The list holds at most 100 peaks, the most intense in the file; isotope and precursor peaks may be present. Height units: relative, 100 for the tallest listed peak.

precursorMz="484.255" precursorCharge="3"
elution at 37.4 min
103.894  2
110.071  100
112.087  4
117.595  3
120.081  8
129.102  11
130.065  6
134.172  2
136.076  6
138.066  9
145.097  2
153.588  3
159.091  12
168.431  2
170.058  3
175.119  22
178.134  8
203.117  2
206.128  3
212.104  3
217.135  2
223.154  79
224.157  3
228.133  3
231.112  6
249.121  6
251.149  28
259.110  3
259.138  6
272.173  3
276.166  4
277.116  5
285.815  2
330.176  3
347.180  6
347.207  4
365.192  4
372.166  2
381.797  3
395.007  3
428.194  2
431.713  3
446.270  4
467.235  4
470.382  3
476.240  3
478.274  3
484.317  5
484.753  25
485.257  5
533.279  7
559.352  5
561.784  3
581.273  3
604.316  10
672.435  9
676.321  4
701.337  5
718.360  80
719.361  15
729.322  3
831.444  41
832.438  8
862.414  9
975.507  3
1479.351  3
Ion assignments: 175.119: y1, 129.102: a2, 862.414: y7, 120.081: F immonium, 676.321: y5, 112.087: R-NH3 immonium, 561.784: y9 2+, 476.240: b5, 431.713: y7 2+, 975.507: y8
Putative peptide: VGTAFISVKEEDR
Conf.: 90%
Chemical formula: C63H103N17O22; Monoisotopic mass: 1449.7464 Da; Protein match: Carbamoyl phosphate synthase large chain (carB, A0A0K2GFT3); Protein positions: 952-964; Taxon: Nitrospira moscoviensis

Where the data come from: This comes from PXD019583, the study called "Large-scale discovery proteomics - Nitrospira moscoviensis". The sample was prepared from Nitrospira moscoviensis. Sample details: run type: fraction series; strain: M-1; genome: NZ_CP011801.1; material: cells; medium: NOB mineral salts medium with nitrite; setting: membrane bioreactor, steady state; extract: soluble protein fraction, high pH reversed-phase fractionated; fraction: high pH fraction 8. Proteins were digested with trypsin. Instrument | Q Exactive.